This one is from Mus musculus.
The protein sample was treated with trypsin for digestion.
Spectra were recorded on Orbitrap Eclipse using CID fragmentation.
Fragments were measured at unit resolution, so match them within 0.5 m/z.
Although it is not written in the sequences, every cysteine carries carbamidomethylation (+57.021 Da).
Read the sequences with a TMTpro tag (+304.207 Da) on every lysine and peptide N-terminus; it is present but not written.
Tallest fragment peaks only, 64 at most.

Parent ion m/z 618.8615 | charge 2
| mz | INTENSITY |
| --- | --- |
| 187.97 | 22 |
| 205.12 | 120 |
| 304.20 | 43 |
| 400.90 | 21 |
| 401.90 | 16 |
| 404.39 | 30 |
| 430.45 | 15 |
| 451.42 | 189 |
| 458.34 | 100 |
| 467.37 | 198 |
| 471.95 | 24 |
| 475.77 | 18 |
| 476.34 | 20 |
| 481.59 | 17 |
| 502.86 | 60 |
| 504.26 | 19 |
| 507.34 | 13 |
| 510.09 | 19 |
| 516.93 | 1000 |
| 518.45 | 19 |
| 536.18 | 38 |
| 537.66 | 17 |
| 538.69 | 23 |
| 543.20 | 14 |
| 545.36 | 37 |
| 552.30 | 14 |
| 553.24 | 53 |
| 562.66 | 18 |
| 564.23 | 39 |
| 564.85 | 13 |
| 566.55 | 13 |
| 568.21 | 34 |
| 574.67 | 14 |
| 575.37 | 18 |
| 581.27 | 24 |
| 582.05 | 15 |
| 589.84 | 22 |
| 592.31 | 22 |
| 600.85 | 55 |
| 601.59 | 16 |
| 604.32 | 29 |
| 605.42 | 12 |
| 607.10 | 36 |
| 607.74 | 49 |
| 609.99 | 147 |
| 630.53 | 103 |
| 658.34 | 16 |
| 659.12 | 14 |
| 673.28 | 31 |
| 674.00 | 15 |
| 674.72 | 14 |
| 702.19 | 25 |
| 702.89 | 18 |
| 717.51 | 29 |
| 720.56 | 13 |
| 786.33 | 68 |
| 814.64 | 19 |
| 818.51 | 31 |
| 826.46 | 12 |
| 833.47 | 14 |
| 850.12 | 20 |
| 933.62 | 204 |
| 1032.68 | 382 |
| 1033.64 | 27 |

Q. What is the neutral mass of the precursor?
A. It is 1235.708 Da, since (m/z − 1.00728) × 2 gives that value.

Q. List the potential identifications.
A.
#1 VLISTDVW (prob. 0.99)

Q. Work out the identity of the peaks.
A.
| m/z | ion |
|---|---|
| 205.12 | y(1) +W |
| 304.20 | y(2) +V |
| 404.39 | b(1) +V |
| 630.53 | b(3) +LI |
| 717.51 | b(4) +S |
| 818.51 | b(5) +T |
| 933.62 | b(6) +D |
| 1032.68 | b(7) +V |
| 609.99 | precursor-H2O++ |
| 1033.64 | b(7) isotope |

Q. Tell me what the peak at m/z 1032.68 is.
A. m/z 1032.68, ion b(7), the first 7 residues (VLISTDV), charge 1+.

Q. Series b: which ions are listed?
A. b1, b3, b4, b5, b6 and b7.

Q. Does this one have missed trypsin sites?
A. Count: 0.

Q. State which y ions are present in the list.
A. y1 and y2.